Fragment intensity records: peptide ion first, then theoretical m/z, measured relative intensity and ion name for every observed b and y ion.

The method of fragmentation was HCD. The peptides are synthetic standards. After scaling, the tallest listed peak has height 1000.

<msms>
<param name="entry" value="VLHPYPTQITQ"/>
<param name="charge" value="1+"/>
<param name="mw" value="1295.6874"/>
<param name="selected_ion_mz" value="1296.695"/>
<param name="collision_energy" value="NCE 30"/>
<mzs>147.0764 248.1241 350.2187 447.2714 489.2667 610.3348 687.3672 808.4352 850.4305 936.4938 947.4833 1049.5779 1084.5422</mzs>
<intensities>24 69 1000 143 54 491 743 40 94 118 468 96 87</intensities>
<label>"y1" "y2" "b3" "b4" "y4" "b5" "y6" "b7" "y7" "b8" "y8" "b9" "y9"</label>
</msms>

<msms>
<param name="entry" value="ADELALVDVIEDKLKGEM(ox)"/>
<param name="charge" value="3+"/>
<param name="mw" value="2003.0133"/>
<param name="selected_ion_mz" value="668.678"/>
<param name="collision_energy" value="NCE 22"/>
<mzs>166.0532 187.0713 316.1139 352.1173 418.7128 429.1980 480.2122 483.2340 500.2351 539.7761 589.3103 593.2963 613.3192 646.8237 696.3580 712.3876 721.3913 752.9000 788.4186 836.4182 844.9606 909.4819 965.4608 966.9954 1078.5449 1177.6133 1292.6403</mzs>
<intensities>37 483 620 43 5 321 17 36 227 19 35 14 90 211 461 21 33 635 1000 20 307 176 20 34 25 7 9</intensities>
<label>"y1" "b2" "b3" "y3" "y7++" "b4" "y4" "y8++" "b5" "y9++" "y10++" "y5" "b6" "y11++" "y12++" "b7" "y6" "y13++" "y14++" "y7" "y15++" "y16++" "y8" "y17++" "y9" "y10" "y11"</label>
</msms>

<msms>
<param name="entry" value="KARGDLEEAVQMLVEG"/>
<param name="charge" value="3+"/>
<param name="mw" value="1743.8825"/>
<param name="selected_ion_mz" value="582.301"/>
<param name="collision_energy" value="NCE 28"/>
<mzs>205.0819 304.1503 417.2344 450.2327 485.7513 528.2889 535.2855 599.3148 641.3729 664.8350 721.3770 770.4155 770.9113 835.4326 899.4581 970.4952 1069.5636 1197.6222 1328.6627</mzs>
<intensities>151 84 5 8 42 8 98 657 16 1000 895 20 385 12 22 22 34 9 6</intensities>
<label>"y2" "y3" "y4" "b8++" "b9++" "b5" "b10++" "b11++" "b6" "b12++" "b13++" "b7" "b14++" "b15++" "b8" "b9" "b10" "b11" "b12"</label>
</msms>

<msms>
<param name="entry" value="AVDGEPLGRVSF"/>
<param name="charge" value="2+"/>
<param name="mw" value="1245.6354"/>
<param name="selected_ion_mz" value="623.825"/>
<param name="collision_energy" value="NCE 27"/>
<mzs>166.0863 171.1128 253.1183 286.1397 339.7003 343.1612 352.1867 388.2267 448.2352 452.7480 472.2038 497.7694 508.2878 538.7722 541.2855 565.3093 569.2566 588.3064 678.3933 682.3406 739.3621 775.4461 895.4632 904.4887 961.5101 994.5316 1076.5371 1081.5636 1175.6055</mzs>
<intensities>24 124 39 68 1 40 5 135 5 2 113 4 9 8 9 80 4 7 29 10 2 1000 19 35 111 31 295 12 3</intensities>
<label>"y1" "b2" "y2" "b3" "y6++" "b4" "y3" "y7++" "b9++" "y8++" "b5" "b10++" "y4" "y10++" "b11++" "y5" "b6" "y11++" "y6" "b7" "b8" "y7" "b9" "y8" "y9" "b10" "y10" "b11" "y11"</label>
</msms>

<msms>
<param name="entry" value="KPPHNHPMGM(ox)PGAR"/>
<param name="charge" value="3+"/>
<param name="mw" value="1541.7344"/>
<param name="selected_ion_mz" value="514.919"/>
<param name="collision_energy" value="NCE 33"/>
<mzs>175.1190 226.1550 356.1879 400.2303 416.6938 485.2233 542.2448 610.7742 659.3006 707.8270 711.3685 735.3276 832.3804</mzs>
<intensities>106 137 42 221 773 38 91 189 1000 626 177 50 132</intensities>
<label>"y1" "b2" "b6++" "y4" "y8++" "y9++" "y10++" "y11++" "y12++" "y13++" "b6" "y7" "y8"</label>
</msms>

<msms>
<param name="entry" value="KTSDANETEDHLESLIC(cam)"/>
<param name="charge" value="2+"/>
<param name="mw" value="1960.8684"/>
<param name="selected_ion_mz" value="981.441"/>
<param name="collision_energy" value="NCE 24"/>
<mzs>179.0485 230.1499 292.1326 317.1819 405.2166 432.2089 492.2487 503.2460 614.7574 617.2889 621.2913 671.2995 734.3753 735.8208 746.3315 779.3368 835.8788 847.3792 871.4342 892.4209 917.3940 976.4218 986.4612 1091.4487 1115.5038 1216.5514 1228.5077 1341.5917 1345.5940 1459.6370 1470.6343 1530.6741 1557.6664 1670.7504 1732.7330 1783.8345</mzs>
<intensities>76 14 91 8 18 60 33 17 19 10 21 43 20 129 33 203 556 16 39 1000 16 35 30 44 12 30 29 42 12 15 52 30 11 24 10 7</intensities>
<label>"y1" "b2" "y2" "b3" "y3" "b4" "y4" "b5" "b11++" "b6" "y5" "b12++" "y6" "b13++" "b7" "b14++" "b15++" "b8" "y7" "b16++" "y16++" "b9" "y8" "b10" "y9" "y10" "b11" "b12" "y11" "y12" "b13" "y13" "b14" "b15" "y15" "b16"</label>
</msms>

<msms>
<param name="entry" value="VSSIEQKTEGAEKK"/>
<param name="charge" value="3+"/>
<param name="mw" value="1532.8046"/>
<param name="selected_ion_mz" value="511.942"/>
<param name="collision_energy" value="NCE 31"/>
<mzs>147.1128 187.1077 238.1474 266.6581 274.1397 275.2078 331.1794 381.7032 387.2238 404.2504 437.2375 445.7507 475.2875 509.7800 516.2664 530.2695 532.3090 565.7880 574.3013 630.8433 644.3250 661.3515 674.3594 694.3568 717.8754 762.3992 772.4199 890.4942 1002.5102 1018.5527 1130.5688 1147.5953</mzs>
<intensities>59 222 2 9 13 102 4 8 5 14 5 22 7 63 4 1 80 95 211 152 5 34 772 2 1000 71 2 34 8 20 5 21</intensities>
<label>"y1" "b2" "y4++" "y5++" "b3" "y2" "y6++" "y7++" "b4" "y3" "b8++" "y8++" "y4" "y9++" "b5" "b10++" "y5" "b11++" "y10++" "y11++" "b6" "y6" "y12++" "b13++" "y13++" "y7" "b7" "y8" "b9" "y9" "b11" "y10"</label>
</msms>

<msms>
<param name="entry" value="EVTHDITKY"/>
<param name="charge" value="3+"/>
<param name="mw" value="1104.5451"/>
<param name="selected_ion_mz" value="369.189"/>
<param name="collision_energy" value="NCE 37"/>
<mzs>182.0812 229.1183 310.1761 320.1711 330.1660 348.1716 388.7005 411.2238 439.2243 467.2249 524.3079 582.2518 639.3348 776.3937</mzs>
<intensities>1000 246 673 112 176 341 375 334 618 573 40 37 201 32</intensities>
<label>"y1" "b2" "y2" "y5++" "b3" "b6++" "y6++" "y3" "y7++" "b4" "y4" "b5" "y5" "y6"</label>
</msms>

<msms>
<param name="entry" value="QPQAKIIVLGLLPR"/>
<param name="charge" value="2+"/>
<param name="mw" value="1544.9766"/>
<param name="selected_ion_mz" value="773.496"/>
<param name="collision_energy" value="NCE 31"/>
<mzs>175.1190 272.1717 555.3613 561.3921 660.9399 668.4454 709.4663 767.5138 880.5978 993.6819 1121.7769 1192.8140 1320.8726</mzs>
<intensities>209 135 271 37 67 318 72 457 1000 822 284 162 285</intensities>
<label>"y1" "y2" "y5" "y10++" "y12++" "y6" "y13++" "y7" "y8" "y9" "y10" "y11" "y12"</label>
</msms>

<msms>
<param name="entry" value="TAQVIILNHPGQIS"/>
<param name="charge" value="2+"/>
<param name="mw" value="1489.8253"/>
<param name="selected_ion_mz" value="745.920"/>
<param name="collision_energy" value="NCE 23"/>
<mzs>173.0921 219.1339 301.1506 347.1925 400.2191 501.2667 513.3031 626.3872 636.8566 638.3256 659.8775 693.3986 695.3961 739.4713 752.3686 853.5142 865.4526 978.5367 990.5731 1091.6207 1144.6473 1190.6892 1272.7059 1318.7478</mzs>
<intensities>102 76 677 14 913 305 678 448 219 174 282 219 13 178 548 54 715 1000 127 825 19 323 63 25</intensities>
<label>"b2" "y2" "b3" "y3" "b4" "y5" "b5" "b6" "b12++" "y6" "y12++" "b13++" "y13++" "b7" "y7" "b8" "y8" "y9" "b9" "y10" "b11" "y11" "b12" "y12"</label>
</msms>

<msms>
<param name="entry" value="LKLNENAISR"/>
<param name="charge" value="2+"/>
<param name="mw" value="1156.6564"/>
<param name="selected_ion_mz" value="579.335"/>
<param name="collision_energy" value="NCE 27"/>
<mzs>175.1190 242.1863 262.1510 355.2704 375.2350 446.2722 458.7460 469.3133 522.7935 560.3151 598.3559 689.3577 712.3988 783.4359 803.4006 896.5200 916.4847 983.5520 1044.5796</mzs>
<intensities>31 336 57 115 31 31 23 18 428 118 35 105 4 13 391 24 1000 11 9</intensities>
<label>"y1" "b2" "y2" "b3" "y3" "y4" "y8++" "b4" "y9++" "y5" "b5" "y6" "b6" "b7" "y7" "b8" "y8" "b9" "y9"</label>
</msms>